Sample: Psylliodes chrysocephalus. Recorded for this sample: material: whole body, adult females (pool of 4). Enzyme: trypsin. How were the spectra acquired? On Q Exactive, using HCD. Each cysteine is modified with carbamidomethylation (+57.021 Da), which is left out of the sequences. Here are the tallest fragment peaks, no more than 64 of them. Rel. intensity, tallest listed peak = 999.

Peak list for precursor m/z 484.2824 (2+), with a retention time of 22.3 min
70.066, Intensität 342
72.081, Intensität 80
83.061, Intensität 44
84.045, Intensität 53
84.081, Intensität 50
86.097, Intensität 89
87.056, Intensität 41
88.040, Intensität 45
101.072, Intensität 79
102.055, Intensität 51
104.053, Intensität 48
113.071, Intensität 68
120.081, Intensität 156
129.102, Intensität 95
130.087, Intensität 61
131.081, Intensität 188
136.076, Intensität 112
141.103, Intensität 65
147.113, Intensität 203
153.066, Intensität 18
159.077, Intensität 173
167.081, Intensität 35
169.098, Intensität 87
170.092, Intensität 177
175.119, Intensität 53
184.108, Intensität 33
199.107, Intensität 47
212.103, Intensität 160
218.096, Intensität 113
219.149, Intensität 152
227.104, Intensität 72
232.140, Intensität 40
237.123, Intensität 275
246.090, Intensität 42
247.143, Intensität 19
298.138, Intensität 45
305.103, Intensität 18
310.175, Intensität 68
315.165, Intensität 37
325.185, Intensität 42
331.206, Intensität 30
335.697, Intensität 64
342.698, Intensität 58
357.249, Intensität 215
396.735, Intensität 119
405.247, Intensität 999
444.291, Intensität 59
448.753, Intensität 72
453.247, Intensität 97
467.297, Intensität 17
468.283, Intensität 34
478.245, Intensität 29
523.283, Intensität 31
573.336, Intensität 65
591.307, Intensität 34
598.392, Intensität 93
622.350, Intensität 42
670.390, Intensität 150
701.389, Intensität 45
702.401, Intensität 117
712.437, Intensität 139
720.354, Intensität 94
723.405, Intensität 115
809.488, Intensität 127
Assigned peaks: immonium P = 70.066 | immonium Q-17 = 84.045 | immonium K-17 = 84.081 | immonium L/I = 86.097 | immonium N = 87.056 | immonium Q = 101.072 | y1-18 = 129.102 | y1-17 = 130.087 | a2 = 131.081 | y1 = 147.113 | b2 = 159.077 | int PN-28 = 184.108 | int PN = 212.103 | int PNL = 325.185 | y3 = 357.249 | y7-17^2 = 396.735 | y7^2 = 405.247 | int PNLQ = 453.247 | y4-18 = 467.297 | y4-17 = 468.283 | y5 = 598.392 | y6 = 712.437 | y7 = 809.488
ID: ASPNLQPLK
Estimated probability: 99%
Alternatives: none in contention
Modifications: none; Theoretical neutral mass: 966.5498 Da; Precursor error: +0.4 ppm; Intensity explained: 54%; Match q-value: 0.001; Protein match: Apolipophorin (PSYICH_LOCUS3168, A0A9P0CET2); Order not fixed by the main ion series: A1-S2, L5-Q6, P7-L8
Likely also present: TYQELVGR (2+, m/z 483.26): y1 = 175.119 | y2 = 232.140 | y3 = 331.206 | y4 = 444.291 | y5 = 573.336 | y6 = 701.389